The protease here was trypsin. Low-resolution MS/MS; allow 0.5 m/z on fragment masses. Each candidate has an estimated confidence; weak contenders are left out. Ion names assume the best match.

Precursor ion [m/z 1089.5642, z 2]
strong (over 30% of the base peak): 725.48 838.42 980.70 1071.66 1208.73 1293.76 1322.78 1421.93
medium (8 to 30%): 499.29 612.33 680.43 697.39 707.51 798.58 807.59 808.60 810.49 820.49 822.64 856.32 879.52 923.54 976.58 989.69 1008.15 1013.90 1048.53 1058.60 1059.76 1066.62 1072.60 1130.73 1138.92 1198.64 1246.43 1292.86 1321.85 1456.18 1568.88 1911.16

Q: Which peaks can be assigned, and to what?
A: {"707.51": "y_6", "822.64": "y_7", "923.54": "y_8", "980.70": "y_9", "1208.73": "y_11", "1322.78": "y_12", "1421.93": "y_13", "1568.88": "y_14", "1008.15": "y_18^2", "856.32": "b_7", "1198.64": "b_10", "838.42": "b_7-18", "1066.62": "b_9-17"}

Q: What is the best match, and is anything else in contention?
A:
  YLMDSFVNIDGTDNLLVLK[Label:13C(6)15N(2)], near certain, 99%

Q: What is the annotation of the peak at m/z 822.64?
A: The peak at m/z 822.64 comes from y_7, that is, the last 7 residues (DNLLVLK), charge 1+.

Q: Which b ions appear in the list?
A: b7 and b10.

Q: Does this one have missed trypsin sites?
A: The peptide contains none.